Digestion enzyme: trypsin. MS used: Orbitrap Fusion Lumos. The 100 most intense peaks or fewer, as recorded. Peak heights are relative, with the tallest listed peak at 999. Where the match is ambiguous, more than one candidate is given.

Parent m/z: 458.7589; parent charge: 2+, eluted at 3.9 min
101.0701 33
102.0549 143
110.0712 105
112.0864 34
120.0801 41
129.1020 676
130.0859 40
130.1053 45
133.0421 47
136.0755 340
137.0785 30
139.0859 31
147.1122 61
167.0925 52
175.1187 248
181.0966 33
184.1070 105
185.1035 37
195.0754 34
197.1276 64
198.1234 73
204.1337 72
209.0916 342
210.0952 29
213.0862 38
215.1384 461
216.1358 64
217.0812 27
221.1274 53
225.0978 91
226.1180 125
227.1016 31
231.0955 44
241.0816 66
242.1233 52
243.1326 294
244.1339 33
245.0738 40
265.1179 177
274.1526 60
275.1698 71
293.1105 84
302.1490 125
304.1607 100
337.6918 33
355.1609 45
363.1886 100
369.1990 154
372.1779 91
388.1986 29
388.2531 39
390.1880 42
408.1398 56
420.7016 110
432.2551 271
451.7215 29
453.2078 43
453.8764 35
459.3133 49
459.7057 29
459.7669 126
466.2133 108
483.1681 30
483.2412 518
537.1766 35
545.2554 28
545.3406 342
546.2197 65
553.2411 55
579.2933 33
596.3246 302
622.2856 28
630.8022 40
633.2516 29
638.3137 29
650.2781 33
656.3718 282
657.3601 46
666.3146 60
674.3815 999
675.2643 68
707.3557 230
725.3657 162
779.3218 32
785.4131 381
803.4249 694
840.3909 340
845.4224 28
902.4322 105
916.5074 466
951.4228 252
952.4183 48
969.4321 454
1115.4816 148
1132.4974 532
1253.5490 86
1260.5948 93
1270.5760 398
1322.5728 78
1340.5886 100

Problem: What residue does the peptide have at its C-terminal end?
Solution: It is arginine (R).

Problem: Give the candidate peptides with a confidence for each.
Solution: LEEIKER (90%); alternatively LEELKER (10%)
The sequence fits with Ile and with Leu.

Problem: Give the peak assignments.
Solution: y1 175.1187 | y2 304.1607 | y3 432.2551 | y4 545.3406 | y5 674.3815 | y5++ 337.6918 | y6 803.4249 | b2 243.1326 | b3 372.1779 | y5-H2O 656.3718 | y5-NH3 657.3601 | y6-H2O 785.4131 | b5-NH3 596.3246 | b6-NH3 725.3657 | b6-NH3++ 363.1886 | a2 215.1384 | p 916.5074 | imm(E) 102.0549 | imm(R-NH3) 112.0864 | b2 M+1 244.1339

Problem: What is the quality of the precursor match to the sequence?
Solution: Calc. m/z 458.7585, error +0.8 ppm.

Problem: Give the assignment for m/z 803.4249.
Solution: The peak at m/z 803.4249 comes from y6, that is, the last 6 residues (EEIKER), charge 1+.

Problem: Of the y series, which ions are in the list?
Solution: y1, y2, y3, y4, y5 and y6.

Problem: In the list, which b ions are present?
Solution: b2 and b3.